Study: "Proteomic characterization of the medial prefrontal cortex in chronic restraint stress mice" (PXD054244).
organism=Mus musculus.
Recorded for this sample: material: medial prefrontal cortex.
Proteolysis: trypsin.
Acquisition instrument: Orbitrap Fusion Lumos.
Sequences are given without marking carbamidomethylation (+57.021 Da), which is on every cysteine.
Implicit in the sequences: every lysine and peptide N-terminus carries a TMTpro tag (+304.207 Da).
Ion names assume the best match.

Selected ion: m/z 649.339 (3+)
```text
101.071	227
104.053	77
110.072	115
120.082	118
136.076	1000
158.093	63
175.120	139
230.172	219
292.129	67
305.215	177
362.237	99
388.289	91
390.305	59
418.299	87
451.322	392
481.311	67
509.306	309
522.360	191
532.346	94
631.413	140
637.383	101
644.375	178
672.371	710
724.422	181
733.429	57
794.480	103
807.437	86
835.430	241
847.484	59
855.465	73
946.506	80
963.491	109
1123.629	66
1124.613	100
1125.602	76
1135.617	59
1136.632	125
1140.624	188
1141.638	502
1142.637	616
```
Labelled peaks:
- immonium Q, 101.071
- immonium M, 104.053
- immonium F, 120.082
- immonium Y, 136.076
- internal YQ, 292.129
- cleaved tag, 305.215
- b1, 362.237
- y1, 451.322
- a2, 481.311
- b2, 509.306
- y2, 522.360
- y3, 637.383
- a3, 644.375
- b3, 672.371
- y4, 724.422
- a4, 807.437
- b4, 835.430
- y5, 855.465
- b5, 963.491
Rank 1: GFYYQQMSDAK (firm, 99%)
Modified residues: only the fixed ones
Chemical formula: C76[13C]14H134N16[15N]4O25S
Theoretical neutral mass: 1944.9901 Da
Intensity explained: 59%
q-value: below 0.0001
Protein: Solute carrier family 7 member 14 (Slc7a14, Q8BXR1)
Species: Mus musculus